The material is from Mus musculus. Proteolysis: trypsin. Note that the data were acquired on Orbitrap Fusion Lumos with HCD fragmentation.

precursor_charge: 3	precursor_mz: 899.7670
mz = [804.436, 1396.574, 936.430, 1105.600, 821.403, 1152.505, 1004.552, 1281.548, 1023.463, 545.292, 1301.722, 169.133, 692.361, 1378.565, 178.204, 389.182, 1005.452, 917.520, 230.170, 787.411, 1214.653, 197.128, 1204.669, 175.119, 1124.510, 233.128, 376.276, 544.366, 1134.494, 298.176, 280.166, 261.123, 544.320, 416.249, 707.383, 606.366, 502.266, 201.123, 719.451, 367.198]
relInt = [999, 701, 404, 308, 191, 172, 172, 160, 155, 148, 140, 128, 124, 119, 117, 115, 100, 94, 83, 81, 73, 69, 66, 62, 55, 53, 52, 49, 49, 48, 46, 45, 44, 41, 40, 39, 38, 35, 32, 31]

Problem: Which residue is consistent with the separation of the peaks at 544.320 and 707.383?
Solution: The peaks are 163.063 apart, matching tyrosine (Y) with residue mass 163.063.

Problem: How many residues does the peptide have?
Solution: Peptide length = 20 residues.

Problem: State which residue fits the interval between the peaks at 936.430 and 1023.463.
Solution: Observed difference: 87.033. Matching residue: serine (S). Residue mass: 87.032.

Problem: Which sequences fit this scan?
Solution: [TMT6plex]-WEFEDSEEDPVTSIPYQLQR 99%

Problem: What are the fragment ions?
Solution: int(PV-CO) at 169.133 | y1 at 175.119 | int(PV) at 197.128 | int(VT) at 201.123 | cleaved tag at 230.170 | int(PY-CO) at 233.128 | int(PY) at 261.123 | int(PVT-H2O) at 280.166 | int(PVT) at 298.176 | int(PYQ) at 389.182 | b1 at 416.249 | int(IPYQ) at 502.266 | y4 at 544.320 | b2 at 545.292 | b3 at 692.361 | y5 at 707.383 | y6-NH3 at 787.411 | y6 at 804.436 | b4 at 821.403 | y7 at 917.520 | b5 at 936.430 | y8 at 1004.552 | b6-H2O at 1005.452 | b6 at 1023.463 | y9 at 1105.600 | a7 at 1124.510 | b7-H2O at 1134.494 | b7 at 1152.505 | y10 at 1204.669 | b8 at 1281.548 | y11 at 1301.722 | b9-H2O at 1378.565 | b9 at 1396.574

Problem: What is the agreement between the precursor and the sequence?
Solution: m/z (calc) = 899.7676; error = -0.6 ppm.